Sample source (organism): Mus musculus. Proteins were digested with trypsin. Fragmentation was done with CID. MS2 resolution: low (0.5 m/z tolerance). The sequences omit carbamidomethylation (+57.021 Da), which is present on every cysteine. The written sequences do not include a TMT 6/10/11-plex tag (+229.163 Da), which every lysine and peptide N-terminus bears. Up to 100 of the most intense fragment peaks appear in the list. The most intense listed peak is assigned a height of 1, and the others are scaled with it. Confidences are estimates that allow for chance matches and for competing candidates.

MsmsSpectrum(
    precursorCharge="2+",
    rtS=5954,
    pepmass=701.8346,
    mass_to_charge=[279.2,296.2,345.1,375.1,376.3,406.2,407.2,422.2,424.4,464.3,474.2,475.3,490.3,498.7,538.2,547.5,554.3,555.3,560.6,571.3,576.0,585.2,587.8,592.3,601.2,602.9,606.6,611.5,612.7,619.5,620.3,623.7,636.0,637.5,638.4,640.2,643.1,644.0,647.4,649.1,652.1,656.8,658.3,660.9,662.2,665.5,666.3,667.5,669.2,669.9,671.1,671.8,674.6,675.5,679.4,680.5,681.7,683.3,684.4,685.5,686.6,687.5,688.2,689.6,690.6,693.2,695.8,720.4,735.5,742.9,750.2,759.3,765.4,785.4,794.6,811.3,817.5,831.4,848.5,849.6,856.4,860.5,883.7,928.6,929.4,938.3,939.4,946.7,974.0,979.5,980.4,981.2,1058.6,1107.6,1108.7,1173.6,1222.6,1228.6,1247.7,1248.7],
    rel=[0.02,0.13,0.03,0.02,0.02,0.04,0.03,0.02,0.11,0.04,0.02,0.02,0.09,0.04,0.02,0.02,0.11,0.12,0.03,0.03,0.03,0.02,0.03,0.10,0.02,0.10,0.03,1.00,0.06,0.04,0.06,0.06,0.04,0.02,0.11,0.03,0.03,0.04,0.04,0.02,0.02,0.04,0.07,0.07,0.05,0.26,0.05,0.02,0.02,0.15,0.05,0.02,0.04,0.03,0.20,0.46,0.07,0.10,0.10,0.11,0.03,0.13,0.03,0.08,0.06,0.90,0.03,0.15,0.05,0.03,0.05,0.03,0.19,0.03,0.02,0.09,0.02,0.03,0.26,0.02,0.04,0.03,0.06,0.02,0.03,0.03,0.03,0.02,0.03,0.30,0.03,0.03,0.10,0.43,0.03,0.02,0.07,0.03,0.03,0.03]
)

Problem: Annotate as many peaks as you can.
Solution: y2 at 296.2 | y3 at 424.4 | y4 at 555.3 | y5 at 683.3 | y6 at 811.3 | b2 at 464.3 | b3 at 592.3 | b4 at 720.4 | b5 at 848.5 | b6 at 979.5 | b7 at 1107.6 | y3-H2O at 406.2 | y4-NH3 at 538.2 | b5-NH3 at 831.4 | prec-H2O²⁺ at 693.2 | b5 M+1 at 849.6 | b6 M+1 at 980.4 | b7 M+1 at 1108.7

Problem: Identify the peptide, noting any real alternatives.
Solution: SFQQQMQNY
Confidence: 99%

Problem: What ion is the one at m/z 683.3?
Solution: The peak at m/z 683.3 is assigned to y5, which represents the last 5 residues (QMQNY), charge 1+.

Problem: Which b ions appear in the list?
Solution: b2, b3, b4, b5, b6 and b7.

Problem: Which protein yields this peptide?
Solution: CD63 antigen (Cd63, P41731), residues 118 to 126.

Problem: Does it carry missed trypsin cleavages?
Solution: No missed cleavages.